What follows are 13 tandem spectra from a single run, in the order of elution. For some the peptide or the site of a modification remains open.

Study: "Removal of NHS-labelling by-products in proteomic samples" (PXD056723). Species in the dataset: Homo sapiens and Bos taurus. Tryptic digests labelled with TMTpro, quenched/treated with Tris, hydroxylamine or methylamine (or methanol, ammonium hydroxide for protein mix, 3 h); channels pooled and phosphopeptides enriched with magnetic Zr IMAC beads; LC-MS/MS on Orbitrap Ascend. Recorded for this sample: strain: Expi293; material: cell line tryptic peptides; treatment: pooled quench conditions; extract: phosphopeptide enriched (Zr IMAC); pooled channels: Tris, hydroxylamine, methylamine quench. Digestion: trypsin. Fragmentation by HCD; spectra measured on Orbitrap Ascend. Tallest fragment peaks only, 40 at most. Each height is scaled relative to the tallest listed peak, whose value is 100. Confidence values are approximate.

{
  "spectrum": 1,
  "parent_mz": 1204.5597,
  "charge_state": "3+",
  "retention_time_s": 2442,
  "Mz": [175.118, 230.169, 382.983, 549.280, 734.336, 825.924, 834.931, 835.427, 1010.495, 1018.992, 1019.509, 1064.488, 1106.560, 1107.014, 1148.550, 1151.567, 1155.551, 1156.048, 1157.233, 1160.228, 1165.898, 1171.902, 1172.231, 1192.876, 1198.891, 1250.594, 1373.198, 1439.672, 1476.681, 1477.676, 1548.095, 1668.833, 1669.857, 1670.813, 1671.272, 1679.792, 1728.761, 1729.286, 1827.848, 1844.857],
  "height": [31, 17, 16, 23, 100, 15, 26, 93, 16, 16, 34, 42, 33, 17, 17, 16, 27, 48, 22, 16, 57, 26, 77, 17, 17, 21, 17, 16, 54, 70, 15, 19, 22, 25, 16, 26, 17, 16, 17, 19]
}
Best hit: [TMTpro]-EDK[TMTpro]SPSEESAPTTS[Phospho]PESVSGSVPSSGSSGR via the M+1 peak
Certainty: low
Other candidates: [TMTpro]-EDK[TMTpro]S[Phospho]PSEESAPTTSPESVSGSVPSSGSSGR via the M+1 peak (very low)
Localization is not certain.
Peak assignments under the best match:
| m/z | ion |
|---|---|
| 175.118 | y_1 |
| 549.280 | b_2 |
| 734.336 | y_8 |
| 825.924 | b_10-18(2+) |
| 834.931 | b_10(2+) |
| 835.427 | b_10(2+) iso1 |
| 1064.488 | y_12 |
| 1250.594 | y_14 |
| 1476.681 | y_16 |
| 1477.676 | y_16 iso1 |
| 1668.833 | b_10 |
| 1844.857 | y_20-98 |

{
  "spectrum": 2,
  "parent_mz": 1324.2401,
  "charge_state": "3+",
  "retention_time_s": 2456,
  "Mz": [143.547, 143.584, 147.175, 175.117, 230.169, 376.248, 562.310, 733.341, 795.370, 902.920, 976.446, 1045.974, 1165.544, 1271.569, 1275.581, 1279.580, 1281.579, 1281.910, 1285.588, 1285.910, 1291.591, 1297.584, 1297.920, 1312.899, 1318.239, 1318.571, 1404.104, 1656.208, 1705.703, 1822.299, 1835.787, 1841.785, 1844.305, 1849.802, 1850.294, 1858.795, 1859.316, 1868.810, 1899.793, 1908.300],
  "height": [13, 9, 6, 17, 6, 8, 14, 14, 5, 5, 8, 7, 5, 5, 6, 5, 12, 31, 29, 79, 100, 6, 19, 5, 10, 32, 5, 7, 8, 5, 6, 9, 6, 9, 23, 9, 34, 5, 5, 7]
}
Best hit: [TMTpro]-AADS[Phospho]QNSGEGN[Deamidated]TGAAESSFSQEVSREQQPSSASER
Certainty: very low
Other candidates: [TMTpro]-AADS[Phospho]QNSGEGNTGAAESSFSQEVSREQQPSSASER via the M+1 peak (very low); [TMTpro]-AADS[Phospho]QN[Deamidated]SGEGNTGAAESSFSQEVSREQQPSSASER (very low); [TMTpro]-AADSQNS[Phospho]GEGNTGAAESSFSQEVSREQQPSSASER via the M+1 peak (very low)
Peak assignments under the best match:
| m/z | ion |
|---|---|
| 175.117 | y_1 |
| 376.248 | b_1 |
| 562.310 | b_3 |
| 733.341 | y_7 |
| 795.370 | y_14(2+) |
| 902.920 | y_16(2+) |
| 976.446 | y_17(2+) |
| 1318.239 | p-18(3+) |
| 1318.571 | p-18(3+) iso1 |
| 1656.208 | y_32-98(2+) |
| 1849.802 | b_34-98(2+) |
| 1850.294 | b_34-98(2+) iso1 |

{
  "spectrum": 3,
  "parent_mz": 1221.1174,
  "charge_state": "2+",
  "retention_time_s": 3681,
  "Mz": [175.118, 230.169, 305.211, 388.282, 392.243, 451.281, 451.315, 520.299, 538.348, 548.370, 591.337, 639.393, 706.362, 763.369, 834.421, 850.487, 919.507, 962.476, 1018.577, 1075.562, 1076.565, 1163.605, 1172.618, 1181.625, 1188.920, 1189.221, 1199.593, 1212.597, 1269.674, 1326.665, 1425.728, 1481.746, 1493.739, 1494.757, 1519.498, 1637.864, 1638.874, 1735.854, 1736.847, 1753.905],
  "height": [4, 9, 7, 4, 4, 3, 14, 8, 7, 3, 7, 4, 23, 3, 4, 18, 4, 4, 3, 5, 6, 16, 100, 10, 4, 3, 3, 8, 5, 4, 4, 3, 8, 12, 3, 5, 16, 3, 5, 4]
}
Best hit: [TMTpro]-SQAN[Deamidated]GAGALS[Phospho]YVSPNTSK[TMTpro]
Certainty: high
Other candidates: none found
Modified residues: a TMTpro tag on the N-terminus, deamidation on N4, phosphorylation on S10 and a TMTpro tag on K18
Formula: C89[13C]14H168N23[15N]4O38P
Intensity explained: 41%
Cleavages seen: 11 of 17
Source protein: Poly(A)-specific ribonuclease PARN (PARN, O95453)
Peak assignments:
| m/z | ion |
|---|---|
| 305.211 | cleaved tag |
| 392.243 | b_1 |
| 451.315 | y_1 |
| 520.299 | b_2 |
| 538.348 | y_2 |
| 591.337 | b_3 |
| 639.393 | y_3 |
| 706.362 | b_4 |
| 834.421 | b_6 |
| 850.487 | y_5 |
| 919.507 | y_6-18 |
| 962.476 | b_8 |
| 1018.577 | y_7-18 |
| 1075.562 | b_9 |
| 1076.565 | b_9 iso1 |
| 1212.597 | p-17(2+) |
| 1493.739 | b_13-98 |
| 1637.864 | y_14-98 |
| 1735.854 | y_14 |
| 1736.847 | y_14 iso1 |

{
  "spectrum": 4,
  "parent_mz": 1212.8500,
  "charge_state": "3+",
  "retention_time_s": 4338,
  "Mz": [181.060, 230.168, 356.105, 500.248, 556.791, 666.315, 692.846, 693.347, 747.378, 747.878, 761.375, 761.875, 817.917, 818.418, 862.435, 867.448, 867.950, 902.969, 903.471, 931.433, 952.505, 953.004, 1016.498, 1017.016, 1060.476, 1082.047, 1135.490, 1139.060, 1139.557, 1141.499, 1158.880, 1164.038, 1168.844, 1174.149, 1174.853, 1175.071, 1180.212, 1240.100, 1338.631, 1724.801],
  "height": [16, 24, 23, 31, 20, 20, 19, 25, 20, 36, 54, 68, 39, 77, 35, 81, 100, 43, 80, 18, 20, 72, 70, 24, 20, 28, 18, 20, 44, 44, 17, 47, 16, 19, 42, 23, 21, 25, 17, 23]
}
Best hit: [TMTpro]-C[Carbamidomethyl]GSGPVHISGQHLVAVEEDAES[Phospho]EDEEEEDV
Certainty: high
Other candidates: none found
Modified residues: a TMTpro tag on the N-terminus, carbamidomethylation on C1 and phosphorylation on S22
Formula: C140[13C]7H228N37[15N]2O64PS
Intensity explained: 50%
Cleavages seen: 12 of 29
Source protein: Nucleophosmin (NPM1, P06748)
Cleavage: one end was not made by the enzyme
Peak assignments:
| m/z | ion |
|---|---|
| 500.248 | b_7(2+) |
| 556.791 | b_8(2+) |
| 666.315 | b_4 |
| 692.846 | b_11(2+) |
| 693.347 | b_11(2+) iso1 |
| 761.375 | b_12(2+) |
| 761.875 | b_12(2+) iso1 |
| 817.917 | b_13(2+) |
| 862.435 | b_6 |
| 867.448 | b_14(2+) |
| 867.950 | b_14(2+) iso1 |
| 902.969 | b_15(2+) |
| 903.471 | b_15(2+) iso1 |
| 952.505 | b_16(2+) |
| 1017.016 | b_17(2+) |
| 1139.060 | b_19(2+) |
| 1139.557 | b_19(2+) iso1 |

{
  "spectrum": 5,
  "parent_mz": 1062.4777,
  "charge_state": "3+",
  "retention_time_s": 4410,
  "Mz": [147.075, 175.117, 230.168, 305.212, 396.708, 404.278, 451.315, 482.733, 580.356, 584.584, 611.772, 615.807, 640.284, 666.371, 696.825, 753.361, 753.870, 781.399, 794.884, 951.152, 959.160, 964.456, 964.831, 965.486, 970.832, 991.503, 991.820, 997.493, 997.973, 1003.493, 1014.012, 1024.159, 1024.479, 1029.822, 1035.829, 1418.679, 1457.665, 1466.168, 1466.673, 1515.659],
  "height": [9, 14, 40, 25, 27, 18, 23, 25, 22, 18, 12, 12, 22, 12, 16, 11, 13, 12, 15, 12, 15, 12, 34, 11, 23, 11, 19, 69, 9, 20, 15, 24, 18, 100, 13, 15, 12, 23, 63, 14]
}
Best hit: [TMTpro]-VFDDESDEK[TMTpro]EDEEY[Phospho]ADEK[TMTpro] via the M+1 peak
Certainty: low
Other candidates: [TMTpro]-VFDDES[Phospho]DEK[TMTpro]EDEEYADEK[TMTpro] via the M+1 peak (very low)
Localization is not certain.
Source protein: 17S U2 SnRNP complex component HTATSF1 (HTATSF1, O43719)
Peak assignments under the best match:
| m/z | ion |
|---|---|
| 305.212 | cleaved tag |
| 404.278 | b_1 |
| 451.315 | y_1 |
| 580.356 | y_2 |
| 666.371 | b_3 |
| 781.399 | b_4 |

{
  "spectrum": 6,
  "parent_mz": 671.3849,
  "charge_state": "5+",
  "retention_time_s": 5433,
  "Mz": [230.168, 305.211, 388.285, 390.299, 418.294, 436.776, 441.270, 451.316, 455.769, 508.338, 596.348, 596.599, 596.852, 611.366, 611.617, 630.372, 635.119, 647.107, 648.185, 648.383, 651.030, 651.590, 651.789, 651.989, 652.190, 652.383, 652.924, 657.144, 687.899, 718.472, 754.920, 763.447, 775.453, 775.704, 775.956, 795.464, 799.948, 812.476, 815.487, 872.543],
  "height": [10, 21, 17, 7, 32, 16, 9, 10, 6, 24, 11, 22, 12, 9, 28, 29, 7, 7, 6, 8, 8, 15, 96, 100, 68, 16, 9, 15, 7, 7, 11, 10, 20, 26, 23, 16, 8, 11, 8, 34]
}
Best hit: [TMTpro]-LPDLS[Phospho]PVENK[TMTpro]EHK[TMTpro]PGPIGK[TMTpro] via the M+1 peak
Certainty: high
Other candidates: [TMTpro]-LPDLS[Phospho]PVEN[Deamidated]K[TMTpro]EHK[TMTpro]PGPIGK[TMTpro] (very low)
A deamidated peptide is hard to tell from a heavier isotope of the unmodified one.
Modified residues: a TMTpro tag on the N-terminus, phosphorylation on S5, a TMTpro tag on K10, a TMTpro tag on K13 and a TMTpro tag on K19
Formula: C124[13C]28H252N29[15N]8O43P
Intensity explained: 62%
Cleavages seen: 7 of 18
Peak assignments under the best match:
| m/z | ion |
|---|---|
| 305.211 | cleaved tag |
| 390.299 | a_1 |
| 418.294 | b_1 |
| 436.776 | y_6(2+) |
| 451.316 | y_1 |
| 508.338 | y_2 |
| 630.372 | b_3 |
| 651.590 | p-98(5+) |
| 651.789 | p-98(5+) iso1 |
| 651.989 | p-98(5+) iso2 |
| 652.190 | p-98(5+) iso3 |
| 652.924 | y_7(2+) |
| 718.472 | y_4 |
| 775.453 | internal VENK[TMTpro] |
| 812.476 | b_5-98 |
| 872.543 | y_6 |

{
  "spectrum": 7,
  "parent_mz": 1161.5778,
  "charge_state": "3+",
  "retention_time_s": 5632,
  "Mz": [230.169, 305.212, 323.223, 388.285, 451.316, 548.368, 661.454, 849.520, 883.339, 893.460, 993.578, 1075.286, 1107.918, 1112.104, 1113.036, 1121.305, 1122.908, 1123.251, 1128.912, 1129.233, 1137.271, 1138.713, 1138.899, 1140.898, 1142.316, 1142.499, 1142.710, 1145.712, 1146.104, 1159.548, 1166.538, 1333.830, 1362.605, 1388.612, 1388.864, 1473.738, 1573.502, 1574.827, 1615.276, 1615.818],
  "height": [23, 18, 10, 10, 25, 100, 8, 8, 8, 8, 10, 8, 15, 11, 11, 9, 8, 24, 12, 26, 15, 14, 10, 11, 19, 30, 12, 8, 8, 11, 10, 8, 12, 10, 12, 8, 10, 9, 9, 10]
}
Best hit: [TMTpro]-SFSK[TMTpro]EELM[Oxidation]SS[Phospho]DLEETAGSTSIPK[TMTpro] via the M+1 peak
Certainty: very low
Other candidates: [TMTpro]-SFSK[TMTpro]EELM[Oxidation]S[Phospho]SDLEETAGSTSIPK[TMTpro] via the M+1 peak (very low); [TMTpro]-SFSK[TMTpro]EELM[Oxidation]SSDLEET[Phospho]AGSTSIPK[TMTpro] via the M+1 peak (very low); [TMTpro]-SFS[Phospho]K[TMTpro]EELM[Oxidation]SSDLEETAGSTSIPK[TMTpro] via the M+1 peak (very low)
Localization is not certain.
Peak assignments under the best match:
| m/z | ion |
|---|---|
| 305.212 | cleaved tag |
| 451.316 | y_1 |
| 548.368 | y_2 |
| 661.454 | y_3 |
| 849.520 | y_5 |
| 993.578 | y_7 |

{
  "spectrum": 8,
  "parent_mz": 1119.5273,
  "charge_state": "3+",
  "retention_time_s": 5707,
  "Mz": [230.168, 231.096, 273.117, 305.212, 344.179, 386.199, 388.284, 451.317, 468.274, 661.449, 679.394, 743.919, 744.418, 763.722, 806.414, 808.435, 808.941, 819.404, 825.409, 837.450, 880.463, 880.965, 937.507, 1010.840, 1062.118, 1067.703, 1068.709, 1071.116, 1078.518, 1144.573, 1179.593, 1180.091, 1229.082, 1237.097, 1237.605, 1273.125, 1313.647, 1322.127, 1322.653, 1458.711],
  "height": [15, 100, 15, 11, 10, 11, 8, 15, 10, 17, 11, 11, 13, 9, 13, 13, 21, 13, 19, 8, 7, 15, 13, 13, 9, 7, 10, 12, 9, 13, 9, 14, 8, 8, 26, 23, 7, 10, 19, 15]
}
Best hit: [TMTpro]-YTLENK[TMTpro]EEGSLS[Phospho]DTEADAVSGQLPD
Certainty: low
Other candidates: [TMTpro]-YTLENK[TMTpro]EEGSLSDT[Phospho]EADAVSGQLPD (very low)
Localization is not certain.
Peak assignments under the best match:
| m/z | ion |
|---|---|
| 231.096 | y_2 |
| 273.117 | internal SGQ |
| 305.212 | cleaved tag |
| 344.179 | y_3 |
| 386.199 | internal SGQL |
| 468.274 | b_1 |
| 679.394 | b_6(2+) |
| 743.919 | b_7(2+) |
| 744.418 | b_7(2+) iso1 |
| 808.435 | b_8(2+) |
| 808.941 | b_8(2+) iso1 |
| 880.463 | b_10(2+) |
| 880.965 | b_10(2+) iso1 |
| 1179.593 | b_16-98(2+) |
| 1180.091 | b_16-98(2+) iso1 |
| 1237.097 | b_17-98(2+) |

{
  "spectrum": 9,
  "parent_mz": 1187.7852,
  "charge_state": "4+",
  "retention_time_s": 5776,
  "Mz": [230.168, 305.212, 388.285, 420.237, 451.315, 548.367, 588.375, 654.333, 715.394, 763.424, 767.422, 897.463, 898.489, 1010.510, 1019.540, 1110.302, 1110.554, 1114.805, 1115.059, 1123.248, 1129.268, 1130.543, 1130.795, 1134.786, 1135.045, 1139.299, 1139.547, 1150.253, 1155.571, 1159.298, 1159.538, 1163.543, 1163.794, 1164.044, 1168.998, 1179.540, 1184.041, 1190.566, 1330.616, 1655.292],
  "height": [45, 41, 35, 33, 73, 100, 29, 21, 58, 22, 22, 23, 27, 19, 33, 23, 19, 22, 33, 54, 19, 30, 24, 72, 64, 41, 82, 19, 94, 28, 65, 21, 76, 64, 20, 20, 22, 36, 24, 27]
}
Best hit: [TMTpro]-DSFIENS[Phospho]S[Phospho]SNC[Carbamidomethyl]TSGSSK[TMTpro]PNSPSIS[Phospho]PSILSNTEHK[TMTpro]
Certainty: very low
Other candidates: [TMTpro]-DSFIENS[Phospho]SS[Phospho]NC[Carbamidomethyl]TSGSSK[TMTpro]PNSPSIS[Phospho]PSILSNTEHK[TMTpro] (very low); [TMTpro]-DSFIENSS[Phospho]S[Phospho]NC[Carbamidomethyl]TSGSSK[TMTpro]PNSPSIS[Phospho]PSILSNTEHK[TMTpro] (very low); [TMTpro]-DSFIENS[Phospho]S[Phospho]SNC[Carbamidomethyl]TSGSSK[TMTpro]PNSPS[Phospho]ISPSILSNTEHK[TMTpro] (very low)
Localization is not certain.
Peak assignments under the best match:
| m/z | ion |
|---|---|
| 305.212 | cleaved tag |
| 420.237 | b_1 |
| 451.315 | y_1 |
| 588.375 | y_2 |
| 654.333 | b_3 |
| 715.394 | y_10(2+) |
| 767.422 | b_4 |
| 898.489 | y_14-98(2+) |
| 1010.510 | b_6 |
| 1019.540 | y_6 |

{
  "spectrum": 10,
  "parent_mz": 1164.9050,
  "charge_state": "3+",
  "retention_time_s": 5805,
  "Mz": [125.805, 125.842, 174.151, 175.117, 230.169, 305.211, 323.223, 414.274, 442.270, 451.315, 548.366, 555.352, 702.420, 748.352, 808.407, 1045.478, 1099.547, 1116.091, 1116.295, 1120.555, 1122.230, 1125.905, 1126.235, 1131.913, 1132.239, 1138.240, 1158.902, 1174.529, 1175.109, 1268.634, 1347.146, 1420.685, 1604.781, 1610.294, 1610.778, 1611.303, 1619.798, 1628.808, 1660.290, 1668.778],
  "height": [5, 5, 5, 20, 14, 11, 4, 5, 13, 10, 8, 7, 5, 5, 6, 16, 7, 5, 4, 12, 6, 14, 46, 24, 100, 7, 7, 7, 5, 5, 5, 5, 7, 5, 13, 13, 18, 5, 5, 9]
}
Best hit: [TMTpro]-HLFSS[Phospho]TENLAAGSWK[TMTpro]EPAEGGGLSSDR via the M+1 peak
Certainty: low
Other candidates: [TMTpro]-HLFS[Phospho]STENLAAGSWK[TMTpro]EPAEGGGLSSDR via the M+1 peak (very low); [TMTpro]-HLFSSTENLAAGS[Phospho]WK[TMTpro]EPAEGGGLSSDR via the M+1 peak (very low); [TMTpro]-HLFSST[Phospho]ENLAAGSWK[TMTpro]EPAEGGGLSSDR via the M+1 peak (very low)
Localization is not certain.
Source protein: Rab11 family-interacting protein 1 (RAB11FIP1, Q6WKZ4)
Peak assignments under the best match:
| m/z | ion |
|---|---|
| 175.117 | y_1 |
| 305.211 | cleaved tag |
| 414.274 | a_1 |
| 442.270 | b_1 |
| 555.352 | b_2 |
| 702.420 | b_3 |
| 748.352 | y_8 |
| 1045.478 | y_11 |
| 1131.913 | p-98(3+) |
| 1132.239 | p-98(3+) iso1 |
| 1174.529 | y_12 |
| 1175.109 | b_16-98(2+) |
| 1420.685 | b_21-18(2+) |
| 1610.294 | b_26-98(2+) |

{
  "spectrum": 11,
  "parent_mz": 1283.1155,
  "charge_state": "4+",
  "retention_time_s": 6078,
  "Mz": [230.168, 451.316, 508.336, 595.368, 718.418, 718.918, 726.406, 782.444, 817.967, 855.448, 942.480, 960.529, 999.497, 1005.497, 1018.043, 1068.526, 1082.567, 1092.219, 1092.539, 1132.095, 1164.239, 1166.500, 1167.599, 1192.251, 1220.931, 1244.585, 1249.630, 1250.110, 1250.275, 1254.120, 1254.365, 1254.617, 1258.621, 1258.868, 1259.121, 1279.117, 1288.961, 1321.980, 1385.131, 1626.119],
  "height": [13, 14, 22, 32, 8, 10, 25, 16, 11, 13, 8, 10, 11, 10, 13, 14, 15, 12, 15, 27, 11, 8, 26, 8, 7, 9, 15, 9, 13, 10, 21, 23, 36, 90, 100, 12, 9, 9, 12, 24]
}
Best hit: [TMTpro]-ELK[TMTpro]EQAQQAGLDDEVPHGQESDLFSETSSVVS[Phospho]GSEMSGK[TMTpro] via the M+1 peak
Certainty: moderate
Other candidates: [TMTpro]-ELK[TMTpro]EQAQQAGLDDEVPHGQ[Deamidated]ESDLFSETSSVVS[Phospho]GSEMSGK[TMTpro] (very low)
A deamidated peptide is hard to tell from a heavier isotope of the unmodified one.
Source protein: Elongator complex protein 1 (ELP1, O95163)
Peak assignments under the best match:
| m/z | ion |
|---|---|
| 451.316 | y_1 |
| 508.336 | y_2 |
| 595.368 | y_3 |
| 718.418 | b_7(2+) |
| 718.918 | b_7(2+) iso1 |
| 726.406 | y_4 |
| 782.444 | b_8(2+) |
| 817.967 | b_9(2+) |
| 855.448 | y_5 |
| 942.480 | y_6 |
| 960.529 | b_12(2+) |
| 999.497 | y_7 |
| 1018.043 | b_13(2+) |
| 1068.526 | y_8-98 |
| 1082.567 | b_14(2+) |
| 1132.095 | b_15(2+) |
| 1166.500 | y_8 |
| 1167.599 | y_9-98 |

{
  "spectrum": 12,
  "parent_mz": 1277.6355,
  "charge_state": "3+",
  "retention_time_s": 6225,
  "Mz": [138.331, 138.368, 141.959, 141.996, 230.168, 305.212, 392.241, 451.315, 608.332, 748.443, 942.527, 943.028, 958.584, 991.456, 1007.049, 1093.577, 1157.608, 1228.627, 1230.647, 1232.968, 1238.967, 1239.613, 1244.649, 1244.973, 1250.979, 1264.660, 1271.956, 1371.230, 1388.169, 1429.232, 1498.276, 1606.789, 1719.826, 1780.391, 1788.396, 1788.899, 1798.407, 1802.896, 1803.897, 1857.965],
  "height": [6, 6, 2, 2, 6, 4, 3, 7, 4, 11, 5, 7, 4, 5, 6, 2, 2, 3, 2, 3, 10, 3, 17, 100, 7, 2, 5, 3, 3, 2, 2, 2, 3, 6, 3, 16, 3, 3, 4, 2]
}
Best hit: [TMTpro]-SFS[Phospho]MHDLTTIQGDEPVGQRPYQPLPEAK[TMTpro] via the M+1 peak
Certainty: low
Other candidates: [TMTpro]-SFS[Phospho]MHDLTTIQ[Deamidated]GDEPVGQRPYQPLPEAK[TMTpro] (very low); [TMTpro]-S[Phospho]FSMHDLTTIQGDEPVGQRPYQPLPEAK[TMTpro] via the M+1 peak (very low)
Peak assignments under the best match:
| m/z | ion |
|---|---|
| 305.212 | cleaved tag |
| 392.241 | b_1 |
| 451.315 | y_1 |
| 608.332 | b_3-98 |
| 748.443 | y_4 |
| 942.527 | y_14(2+) |
| 943.028 | y_14(2+) iso1 |
| 958.584 | y_6 |
| 991.456 | b_6-98 |
| 1007.049 | y_15(2+) |
| 1244.649 | p-98(3+) |
| 1244.973 | p-98(3+) iso1 |
| 1371.230 | y_22(2+) |
| 1719.826 | y_27(2+) |

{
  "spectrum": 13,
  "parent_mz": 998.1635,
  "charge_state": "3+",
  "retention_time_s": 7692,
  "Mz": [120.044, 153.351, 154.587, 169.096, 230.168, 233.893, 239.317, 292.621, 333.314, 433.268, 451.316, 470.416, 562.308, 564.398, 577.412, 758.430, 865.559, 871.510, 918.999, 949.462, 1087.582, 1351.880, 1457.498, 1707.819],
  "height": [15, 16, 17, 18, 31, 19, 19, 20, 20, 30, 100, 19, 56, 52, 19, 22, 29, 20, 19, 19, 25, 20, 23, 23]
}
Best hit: [TMTpro]-QEPVITDSYSGS[Phospho]T[Phospho]PSITSLIK[TMTpro] via the M+1 peak
Certainty: very low
Other candidates: [TMTpro]-QEPVITDS[Phospho]YSGST[Phospho]PSITSLIK[TMTpro] via the M+1 peak (very low); [TMTpro]-QEPVITDSYS[Phospho]GST[Phospho]PSITSLIK[TMTpro] via the M+1 peak (very low); [TMTpro]-QEPVITDSYSGST[Phospho]PS[Phospho]ITSLIK[TMTpro] via the M+1 peak (very low)
Localization is not certain.
Peak assignments under the best match:
| m/z | ion |
|---|---|
| 433.268 | b_1 |
| 451.316 | y_1 |
| 562.308 | b_2 |
| 564.398 | y_2 |
| 758.430 | b_4 |
| 865.559 | y_5 |
| 871.510 | b_5 |
| 1087.582 | b_7 |